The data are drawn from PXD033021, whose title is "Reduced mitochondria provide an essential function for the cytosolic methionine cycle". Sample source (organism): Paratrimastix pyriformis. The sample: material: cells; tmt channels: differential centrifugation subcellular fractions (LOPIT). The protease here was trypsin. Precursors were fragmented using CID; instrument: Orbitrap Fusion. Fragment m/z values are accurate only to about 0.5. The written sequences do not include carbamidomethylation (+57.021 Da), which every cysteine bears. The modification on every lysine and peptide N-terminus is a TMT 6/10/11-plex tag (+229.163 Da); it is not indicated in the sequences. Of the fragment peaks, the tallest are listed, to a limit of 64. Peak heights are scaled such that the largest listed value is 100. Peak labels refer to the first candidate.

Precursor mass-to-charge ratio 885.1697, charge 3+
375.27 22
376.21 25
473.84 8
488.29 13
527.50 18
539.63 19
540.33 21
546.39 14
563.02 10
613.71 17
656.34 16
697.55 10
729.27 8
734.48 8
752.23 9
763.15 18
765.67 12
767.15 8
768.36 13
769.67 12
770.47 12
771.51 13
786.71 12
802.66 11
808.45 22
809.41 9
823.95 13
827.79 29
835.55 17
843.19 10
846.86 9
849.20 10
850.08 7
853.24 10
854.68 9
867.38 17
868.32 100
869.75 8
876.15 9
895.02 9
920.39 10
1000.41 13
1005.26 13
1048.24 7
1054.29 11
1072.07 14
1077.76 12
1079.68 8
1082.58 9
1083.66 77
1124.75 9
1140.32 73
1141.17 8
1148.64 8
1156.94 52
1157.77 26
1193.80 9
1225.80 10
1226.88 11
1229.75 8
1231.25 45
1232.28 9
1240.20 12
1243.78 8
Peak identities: 375.27 -> y3 +SLR; 488.29 -> y4 +L; 729.27 -> y6 +QI; 765.67 -> y14^2; 770.47 -> b5; 1124.75 -> b9; 827.79 -> b14^2; 1083.66 -> b19^2; 1140.32 -> b20^2 +L; 1240.20 -> b22^2 +SL; 869.75 -> y8-H2O; 1231.25 -> b22-H2O^2
Candidates: {"PVIACAVLAQEGSQLSAQILSLR": "probable"}
Formula: C113[13C]4H202N31[15N]O35S
Monoisotopic mass: 2652.4836 Da
Mass error: +1.4 ppm
Cleavages seen: 7 of 22
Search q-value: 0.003
Observed mass: 2652.487 Da
Stretches of unproven order: P1-C5, A6-A9, Q10-Q14, L15-A17, Q18-I19, S21-L22